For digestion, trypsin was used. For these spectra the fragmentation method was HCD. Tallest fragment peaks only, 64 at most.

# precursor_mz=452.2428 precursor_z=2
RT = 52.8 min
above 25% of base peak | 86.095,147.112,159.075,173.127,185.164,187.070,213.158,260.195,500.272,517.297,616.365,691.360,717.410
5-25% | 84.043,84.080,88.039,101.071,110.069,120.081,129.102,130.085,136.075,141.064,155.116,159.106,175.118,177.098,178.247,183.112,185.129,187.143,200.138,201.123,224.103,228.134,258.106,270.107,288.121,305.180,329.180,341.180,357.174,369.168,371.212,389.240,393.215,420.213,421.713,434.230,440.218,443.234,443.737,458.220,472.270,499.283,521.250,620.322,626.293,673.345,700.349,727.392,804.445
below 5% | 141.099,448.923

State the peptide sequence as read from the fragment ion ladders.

The neutral mass of the precursor (m/z 452.2428, 2+) is 902.471 Da.

We read the y series from the C-terminus, starting from water plus a proton (19.018):
y1 147.112: +128.094 = K
y2 260.195: +113.083 = L/I
y3 389.240: +129.045 = E
y4 517.297: +128.057 = Q
y5 616.365: +99.068 = V
y6 717.410: +101.045 = T
What remains between the final y ion and the whole peptide (MH+)? 186.07 = possibly W, or A + D, or E + G

Beginning at a proton (1.007), read the b ions from the N-terminus:
b(n) 187.070: +186.063 = possibly W, or A + D, or E + G
b(n) 288.121: +101.051 = T

Putting the steps together: (186.063 Da)TVQELK. This is not a full sequence. Mass does not tell L from I, so L stands for either.

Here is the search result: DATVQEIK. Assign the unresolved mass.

- DA: calculated 186.064, observed 186.063
The whole peptide comes to 902.471 Da, against 902.471 measured.

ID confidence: 99%
Peak identities:
84.043: E-H2O immonium
84.080: K-NH3 immonium
86.095: L/I immonium
88.039: a1
101.071: Q immonium
129.102: y1-H2O
130.085: y1-NH3
147.112: y1
159.075: a2
173.127: int TV-CO
183.112: int TV-H2O
187.070: b2
200.138: int VQ-CO
201.123: int TV
228.134: int VQ
258.106: int QE
260.195: y2
270.107: b3-H2O
288.121: b3
329.180: int TVQ
357.174: int VQE
389.240: y3
443.234: prec-H2O^2
443.737: prec-NH3^2
458.220: int TVQE
499.283: y4-H2O
500.272: y4-NH3
517.297: y4
616.365: y5
717.410: y6